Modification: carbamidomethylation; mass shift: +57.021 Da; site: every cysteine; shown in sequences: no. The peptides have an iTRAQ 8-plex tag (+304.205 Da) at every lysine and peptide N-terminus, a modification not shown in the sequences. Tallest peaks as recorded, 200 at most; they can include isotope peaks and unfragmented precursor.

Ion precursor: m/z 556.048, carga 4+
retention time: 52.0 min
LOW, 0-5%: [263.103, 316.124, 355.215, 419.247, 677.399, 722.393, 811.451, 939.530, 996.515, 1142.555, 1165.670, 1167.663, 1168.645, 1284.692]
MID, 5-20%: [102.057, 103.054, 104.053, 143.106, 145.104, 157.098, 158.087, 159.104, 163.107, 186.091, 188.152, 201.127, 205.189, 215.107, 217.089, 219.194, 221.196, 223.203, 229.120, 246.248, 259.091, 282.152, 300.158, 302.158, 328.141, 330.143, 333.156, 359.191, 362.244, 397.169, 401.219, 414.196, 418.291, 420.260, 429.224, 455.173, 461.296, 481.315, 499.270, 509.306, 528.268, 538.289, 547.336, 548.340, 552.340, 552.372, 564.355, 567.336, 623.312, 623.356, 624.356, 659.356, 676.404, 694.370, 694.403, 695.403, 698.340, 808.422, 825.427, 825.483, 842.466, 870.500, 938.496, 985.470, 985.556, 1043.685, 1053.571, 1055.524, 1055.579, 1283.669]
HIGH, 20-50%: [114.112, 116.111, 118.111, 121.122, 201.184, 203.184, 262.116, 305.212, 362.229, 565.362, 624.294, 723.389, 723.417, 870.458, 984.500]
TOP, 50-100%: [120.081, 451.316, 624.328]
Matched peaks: 451.32 y1 | 565.36 y2 | 694.40 y3 | 825.43 y4 | 1053.57 y6 | 362.23 b1 | 509.31 b2 | 624.33 b3 | 723.39 b4 | 870.46 b5 | 984.50 b6 | 1055.52 b7 | 1168.65 b8 | 1283.67 b9 | 548.34 y2-NH3 | 676.40 y3-H2O | 808.42 y4-NH3 | 481.32 a2 | 695.40 a4 | 842.47 a5 | 333.16 int. FNA | 414.20 int. NALD | 104.05 Imm-M | 305.21 tag ion | 114.11 reporter | 116.11 reporter | 118.11 reporter | 121.12 reporter
Sequence: GFDVFNALDLMENK, near certain, 99%
PTMs: only the fixed ones
Cleavages seen: 13 of 13
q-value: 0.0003
Residues whose order the peaks leave open: none

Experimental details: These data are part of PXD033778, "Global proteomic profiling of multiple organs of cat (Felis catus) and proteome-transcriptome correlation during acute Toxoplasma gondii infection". Sample species: Felis catus. Recorded for this sample: time: 7 days post-infection. The proteins underwent trypsin digestion. Spectrometer: TripleTOF 5600.